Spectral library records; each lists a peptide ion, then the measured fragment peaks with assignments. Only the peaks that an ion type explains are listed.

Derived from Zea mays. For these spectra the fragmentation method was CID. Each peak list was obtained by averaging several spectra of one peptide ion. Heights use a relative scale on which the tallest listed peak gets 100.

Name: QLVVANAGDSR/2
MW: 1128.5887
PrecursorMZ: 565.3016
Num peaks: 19
214.15 8 a2+
224.14 5 b2-H2O+
242.14 9 b2+
262.14 12 y2+
323.20 5 b3-H2O+
341.21 14 b3+
422.27 6 b4-H2O+
423.25 14 b4-NH3+
434.19 12 y4+
505.23 15 y5+
556.29 42 parent-H2O++
619.27 48 y6+
673.28 11 y7-NH3+
679.36 6 b7-NH3+
690.31 93 y7+
772.35 8 y8-NH3+
789.38 100 y8+
850.43 6 b9-H2O+
888.44 74 y9+
Assignment confidence: 99%

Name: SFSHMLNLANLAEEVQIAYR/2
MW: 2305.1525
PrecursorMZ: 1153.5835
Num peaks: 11
409.20 32 y3+
459.19 31 b4+
703.32 30 b6+
930.44 100 b8+
1001.49 39 b9+
1007.50 25 y8+
1036.52 32 y18++
1144.55 71 parent-H2O++
1200.60 36 a11+
1228.60 42 b11+
1489.78 38 y13+
Assignment confidence: 99%

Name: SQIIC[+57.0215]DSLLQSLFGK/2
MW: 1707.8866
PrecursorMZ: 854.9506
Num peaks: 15
216.09 23 b2+
311.16 14 b3-H2O+
351.20 21 y3+
446.27 15 y4-H2O+
464.28 26 y4+
551.31 41 y5+
679.37 47 y6+
690.86 12 y12++
747.40 23 y13++
792.46 65 y7+
905.52 35 y8+
992.57 23 y9+
1107.59 32 y10+
1267.61 100 y11+
1493.78 10 y13+
Assignment confidence: 99%